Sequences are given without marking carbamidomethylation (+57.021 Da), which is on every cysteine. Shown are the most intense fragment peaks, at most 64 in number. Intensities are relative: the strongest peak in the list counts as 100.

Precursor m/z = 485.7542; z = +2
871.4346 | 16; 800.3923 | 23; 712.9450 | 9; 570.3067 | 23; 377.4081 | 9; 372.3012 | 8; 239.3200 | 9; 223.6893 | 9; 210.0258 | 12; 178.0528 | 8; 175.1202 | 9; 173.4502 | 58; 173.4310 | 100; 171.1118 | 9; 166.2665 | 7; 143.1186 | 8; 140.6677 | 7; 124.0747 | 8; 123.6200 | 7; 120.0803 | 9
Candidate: VATEFTFR [99%]
PTMs: none
Molecular formula: C45H67N11O13
Calculated monoisotopic mass: 969.4920 Da
Precursor mass error: +1.9 ppm
Share of listed intensity explained: 28%
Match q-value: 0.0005
Source protein: Tektin-2 (Tekt2, Q922G7)
Residues: 259-266
Taxon: Mus musculus
Peak assignments:
120.0803,imm(F)
143.1186,a2
171.1118,b2
175.1202,y1
570.3067,y4
800.3923,y6
871.4346,y7

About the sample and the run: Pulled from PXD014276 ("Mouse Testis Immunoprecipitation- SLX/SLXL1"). The sample was obtained from Mus musculus. Sample details: material: testis lysate; treatment: SLX/SLXL1 antibody immunoprecipitation. Protease used: trypsin. Frag. method: HCD.